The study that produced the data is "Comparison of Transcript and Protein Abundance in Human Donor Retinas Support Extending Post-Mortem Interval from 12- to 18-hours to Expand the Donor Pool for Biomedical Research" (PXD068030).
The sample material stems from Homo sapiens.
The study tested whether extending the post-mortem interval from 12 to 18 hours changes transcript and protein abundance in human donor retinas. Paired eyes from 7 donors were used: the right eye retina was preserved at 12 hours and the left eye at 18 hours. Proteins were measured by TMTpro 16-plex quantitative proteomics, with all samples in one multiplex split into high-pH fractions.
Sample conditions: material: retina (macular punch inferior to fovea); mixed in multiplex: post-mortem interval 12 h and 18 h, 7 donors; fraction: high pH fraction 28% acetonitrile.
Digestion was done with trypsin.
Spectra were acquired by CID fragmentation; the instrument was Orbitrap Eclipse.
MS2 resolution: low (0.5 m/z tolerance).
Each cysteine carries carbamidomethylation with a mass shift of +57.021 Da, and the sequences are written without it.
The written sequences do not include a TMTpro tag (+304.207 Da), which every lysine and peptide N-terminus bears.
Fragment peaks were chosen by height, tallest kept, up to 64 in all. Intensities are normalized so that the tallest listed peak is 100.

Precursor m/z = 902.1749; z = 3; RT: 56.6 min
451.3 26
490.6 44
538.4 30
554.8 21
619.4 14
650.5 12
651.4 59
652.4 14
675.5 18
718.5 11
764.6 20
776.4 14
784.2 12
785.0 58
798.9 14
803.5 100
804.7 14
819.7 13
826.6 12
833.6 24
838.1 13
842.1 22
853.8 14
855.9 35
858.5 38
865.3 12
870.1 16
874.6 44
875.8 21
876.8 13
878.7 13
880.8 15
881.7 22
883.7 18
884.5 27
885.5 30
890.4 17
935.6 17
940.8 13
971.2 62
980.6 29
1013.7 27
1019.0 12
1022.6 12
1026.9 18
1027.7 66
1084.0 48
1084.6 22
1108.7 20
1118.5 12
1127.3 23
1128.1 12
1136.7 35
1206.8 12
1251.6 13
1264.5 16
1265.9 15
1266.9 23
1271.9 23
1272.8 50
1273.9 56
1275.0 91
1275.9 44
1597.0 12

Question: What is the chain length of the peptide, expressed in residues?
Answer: It contains 16 residues.

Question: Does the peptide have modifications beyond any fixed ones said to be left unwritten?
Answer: No, none to report.

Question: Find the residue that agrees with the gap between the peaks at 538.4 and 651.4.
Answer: They sit 113.0 apart, and that matches leucine or isoleucine (L/I) (residue mass 113.1).

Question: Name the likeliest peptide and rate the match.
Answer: KQDQPTFDNSGNILSK (prob. 0.99)

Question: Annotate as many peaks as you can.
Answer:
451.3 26 y1
490.6 44 none
538.4 30 y2
554.8 21 b4^2
619.4 14 none
650.5 12 none
651.4 59 y3
652.4 14 y3 isotope
675.5 18 none
718.5 11 none
764.6 20 y4
776.4 14 b8-NH3^2 or b8-H2O^2
784.2 12 none
785.0 58 b8^2
798.9 14 y12^2
803.5 100 none
804.7 14 none
819.7 13 none
826.6 12 none
833.6 24 none
838.1 13 none
842.1 22 b9^2
853.8 14 none
855.9 35 none
858.5 38 none
865.3 12 none
870.1 16 none
874.6 44 none
875.8 21 none
876.8 13 none
878.7 13 none
880.8 15 none
881.7 22 none
883.7 18 none
884.5 27 none
885.5 30 b10^2
890.4 17 none
935.6 17 y6
940.8 13 none
971.2 62 b12^2
980.6 29 b3
1013.7 27 none
1019.0 12 none
1022.6 12 y7
1026.9 18 none
1027.7 66 b13^2
1084.0 48 b14^2
1084.6 22 none
1108.7 20 b4
1118.5 12 none
1127.3 23 none
1128.1 12 b15^2
1136.7 35 y8
1206.8 12 none
1251.6 13 y9
1264.5 16 none
1265.9 15 none
1266.9 23 none
1271.9 23 none
1272.8 50 none
1273.9 56 none
1275.0 91 none
1275.9 44 none
1597.0 12 none

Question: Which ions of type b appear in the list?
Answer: b3, b4, b8, b9, b10, b12, b13, b14 and b15.